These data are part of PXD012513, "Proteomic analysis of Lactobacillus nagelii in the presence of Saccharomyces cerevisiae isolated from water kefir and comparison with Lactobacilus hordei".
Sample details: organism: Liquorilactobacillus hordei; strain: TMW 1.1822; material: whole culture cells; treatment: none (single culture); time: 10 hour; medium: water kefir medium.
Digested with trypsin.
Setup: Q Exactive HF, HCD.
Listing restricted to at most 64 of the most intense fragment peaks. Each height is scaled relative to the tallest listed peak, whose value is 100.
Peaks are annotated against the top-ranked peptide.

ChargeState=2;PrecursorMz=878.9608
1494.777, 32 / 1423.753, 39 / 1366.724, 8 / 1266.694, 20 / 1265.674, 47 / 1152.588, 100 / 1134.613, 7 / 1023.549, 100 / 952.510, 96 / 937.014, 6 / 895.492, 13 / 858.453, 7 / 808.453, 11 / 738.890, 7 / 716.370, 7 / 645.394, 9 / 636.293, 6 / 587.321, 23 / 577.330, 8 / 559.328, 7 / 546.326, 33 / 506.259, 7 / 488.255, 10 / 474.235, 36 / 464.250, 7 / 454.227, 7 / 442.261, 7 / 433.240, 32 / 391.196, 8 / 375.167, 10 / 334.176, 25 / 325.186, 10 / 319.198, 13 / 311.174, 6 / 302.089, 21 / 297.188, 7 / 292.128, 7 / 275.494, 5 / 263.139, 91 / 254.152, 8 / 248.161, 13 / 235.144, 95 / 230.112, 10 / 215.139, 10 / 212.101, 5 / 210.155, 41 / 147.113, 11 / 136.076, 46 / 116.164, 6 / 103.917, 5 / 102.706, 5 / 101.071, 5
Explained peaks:
136.08 → immonium Y
147.11 → y1
212.10 → internal-AGT-H2O
215.14 → internal-TL
230.11 → internal-AGT
235.14 → a2
248.16 → y2
263.14 → b2
292.13 → internal-YAG
319.20 → y3
334.18 → b3
391.20 → b4
433.24 → y4
474.24 → b5-H2O
546.33 → y5
587.32 → b6-H2O
645.39 → y6
716.37 → b7-H2O
738.89 → y15-H2O++
808.45 → y7
895.49 → y8
952.51 → y9
1023.55 → y10
1152.59 → y11
1265.67 → y12
1366.72 → y13
1423.75 → y14
1494.78 → y15
Top hit: VYAGTLEAGSYVLNATK
Estimated probability: 0.99
Mods: none; Calculated mass: 1755.9043 Da; Mass error: +1.6 ppm; Protein match: Elongation factor G (fusA, A0A3Q8C8L0); Protein positions: 332-348; Organism: Liquorilactobacillus hordei; Measured neutral mass: 1755.907 Da; Order not fixed by the main ion series: V1-Y2